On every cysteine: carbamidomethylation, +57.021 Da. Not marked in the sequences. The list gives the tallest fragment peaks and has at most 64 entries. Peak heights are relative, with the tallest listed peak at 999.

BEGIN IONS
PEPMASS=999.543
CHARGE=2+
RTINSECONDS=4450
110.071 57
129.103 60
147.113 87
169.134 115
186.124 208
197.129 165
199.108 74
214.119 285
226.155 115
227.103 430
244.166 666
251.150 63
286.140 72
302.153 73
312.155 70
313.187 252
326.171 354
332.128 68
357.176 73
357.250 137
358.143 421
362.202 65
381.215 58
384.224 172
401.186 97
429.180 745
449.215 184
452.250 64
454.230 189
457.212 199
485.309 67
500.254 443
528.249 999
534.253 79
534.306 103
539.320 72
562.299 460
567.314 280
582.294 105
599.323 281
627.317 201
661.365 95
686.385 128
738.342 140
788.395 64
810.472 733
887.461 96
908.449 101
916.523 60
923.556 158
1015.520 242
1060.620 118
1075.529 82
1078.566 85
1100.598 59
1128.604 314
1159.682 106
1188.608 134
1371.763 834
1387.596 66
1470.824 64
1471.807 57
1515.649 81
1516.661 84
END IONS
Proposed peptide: VPEMAVPDVHLPEVQLPK
Certainty: very high, 99%
Runners-up: none
Modified residues: none
Share of listed intensity explained: 75%
Cleavages seen: 13 of 17
Neutral mass: 1997.071 Da
Interpreted peaks:
110.071 immonium H
129.103 y1-H2O
147.113 y1
169.134 a2
197.129 b2
199.108 int(PE-CO)
226.155 y2-H2O
227.103 int(PE)
244.166 y2
251.150 int(HL)
302.153 int(MAV)
312.155 int(VPD)
326.171 b3
332.128 int(EMA)
357.176 int(EVQ)
357.250 y3
358.143 int(PEM)
429.180 int(PEMA)
449.215 int(PDVH)
454.230 int(PEVQ)
457.212 b4
485.309 y4
500.254 a5
528.249 b5
562.299 int(PDVHL)
567.314 int(PEVQL)
599.323 a6
627.317 b6
686.385 y12(2+)
810.472 y7
923.556 y8
1060.620 y9
1075.529 b10
1159.682 y10
1188.608 b11
1371.763 y12
1470.824 y13

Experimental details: The material is from Homo sapiens. Proteins were proteolysed with trypsin. Fragmentation method: HCD.